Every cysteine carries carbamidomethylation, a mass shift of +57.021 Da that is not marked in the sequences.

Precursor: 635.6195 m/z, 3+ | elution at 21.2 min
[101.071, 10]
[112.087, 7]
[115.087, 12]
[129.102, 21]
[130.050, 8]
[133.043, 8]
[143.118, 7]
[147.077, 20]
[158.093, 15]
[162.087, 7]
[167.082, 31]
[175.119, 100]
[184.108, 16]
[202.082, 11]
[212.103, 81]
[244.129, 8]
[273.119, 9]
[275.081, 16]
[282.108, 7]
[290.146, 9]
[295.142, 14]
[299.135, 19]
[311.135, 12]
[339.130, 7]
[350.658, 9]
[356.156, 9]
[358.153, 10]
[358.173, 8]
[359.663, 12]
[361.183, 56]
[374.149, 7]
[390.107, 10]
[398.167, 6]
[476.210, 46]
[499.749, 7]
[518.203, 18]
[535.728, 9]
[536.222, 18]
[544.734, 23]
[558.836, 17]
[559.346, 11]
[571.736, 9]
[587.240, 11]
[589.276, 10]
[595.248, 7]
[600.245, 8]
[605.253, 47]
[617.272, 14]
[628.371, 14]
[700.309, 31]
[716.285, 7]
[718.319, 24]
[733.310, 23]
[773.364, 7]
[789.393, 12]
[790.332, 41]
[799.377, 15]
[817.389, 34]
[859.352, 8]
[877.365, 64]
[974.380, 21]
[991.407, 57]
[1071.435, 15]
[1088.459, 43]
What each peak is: y1 at 175.119; y2 at 290.146; y3 at 361.183; y4 at 476.210; y5 at 605.253; y6 at 733.310; y7 at 790.332; y8 at 877.365; y9 at 991.407; y10 at 1088.459; y10^2 at 544.734; b2 at 244.129; b3 at 358.173; b4 at 518.203; b5 at 617.272; b6 at 718.319; b6^2 at 359.663; b7 at 817.389; y1-NH3 at 158.093; y2-NH3 at 273.119; y5-H2O at 587.240; y6-NH3 at 716.285; y6-H2O^2 at 358.153; y8-H2O at 859.352; y9-NH3 at 974.380; y10-NH3 at 1071.435; y10-H2O^2 at 535.728; y10-NH3^2 at 536.222; b5-NH3 at 600.245; b6-H2O at 700.309; b6-H2O^2 at 350.658; b7-H2O at 799.377; a5 at 589.276; a7 at 789.393; int(PN-CO) at 184.108; int(NS) at 202.082; int(PN) at 212.103; int(NC) at 275.081; int(PNS) at 299.135; int(PNSG) at 356.156; int(NCV) at 374.149; int(DNC) at 390.107; Imm-Q at 101.071; Imm-R-NH3 at 112.087; Imm-C(cam) at 133.043
Best candidate: KDNCVTVPNSGQEDADR 99%
Modified residues: only the fixed ones; Chemical formula: C74H121N25O32S; Calculated mass: 1903.8330 Da; Share of listed intensity explained: 82%; Backbone bonds with an ion: 15 of 16; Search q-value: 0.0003; Protein match: Cartilage oligomeric matrix protein (COMP, F6U3D3); Protein's organism: Equus caballus; Neutral mass: 1903.837 Da

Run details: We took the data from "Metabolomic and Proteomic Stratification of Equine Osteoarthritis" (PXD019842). This one is from Equus caballus. Synovial fluid from horses with varying osteoarthritis severity was analysed by label-free proteomics, both native and after ProteoMiner depletion. The study aims to find protein markers that stratify osteoarthritis severity. Recorded for this sample: material: synovial fluid; extract: native (no depletion). Proteolysis: trypsin. The instrument was Q Exactive.